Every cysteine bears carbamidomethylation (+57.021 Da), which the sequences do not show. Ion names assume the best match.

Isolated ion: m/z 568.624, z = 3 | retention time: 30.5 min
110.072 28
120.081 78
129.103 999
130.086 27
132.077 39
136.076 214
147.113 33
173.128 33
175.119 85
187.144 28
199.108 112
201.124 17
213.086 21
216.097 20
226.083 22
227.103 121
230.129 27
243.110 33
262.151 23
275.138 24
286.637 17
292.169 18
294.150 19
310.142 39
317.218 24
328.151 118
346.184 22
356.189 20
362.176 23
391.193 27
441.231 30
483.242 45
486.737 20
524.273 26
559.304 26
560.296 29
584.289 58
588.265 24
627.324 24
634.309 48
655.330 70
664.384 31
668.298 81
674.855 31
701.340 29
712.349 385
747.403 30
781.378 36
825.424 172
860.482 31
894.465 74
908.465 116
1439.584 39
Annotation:
- 175.119: y1 +R
- 346.184: y3 +NG
- 483.242: y4 +H
- 584.289: y5 +T
- 655.330: y6 +A
- 712.349: y7 +G
- 825.424: y8 +I
- 486.737: y9^2 +M[Oxidation]
- 292.169: b2 +YK
- 908.465: y9-64
- 275.138: b2-17
- 310.142: internal PET-18
- 328.151: internal PET
- 362.176: internal TLM[Oxidation]
- 441.231: internal PETL
- 110.072: immonium H
- 136.076: immonium Y
What it could be:
* YKPETLM[Oxidation]IGATHNGR, firm, 98%
Calculated monoisotopic mass: 1702.8461 Da
Matched intensity: 39%
Bond coverage: 9 of 14
Source protein: Electron transfer flavoprotein subunit alpha (TPE_1253, S5ZZM0)
Stretches of unproven order: Y1-K2, P3-L6, N13-G14

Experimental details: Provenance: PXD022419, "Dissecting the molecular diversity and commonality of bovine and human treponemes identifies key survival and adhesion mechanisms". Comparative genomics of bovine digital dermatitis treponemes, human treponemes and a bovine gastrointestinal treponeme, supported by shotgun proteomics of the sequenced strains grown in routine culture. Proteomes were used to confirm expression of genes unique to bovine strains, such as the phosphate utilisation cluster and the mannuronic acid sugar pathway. Sample details: organism: Treponema pedis; material: cell pellet. Peptides were produced with trypsin as the protease. Measurements were performed with Q Exactive as the instrument.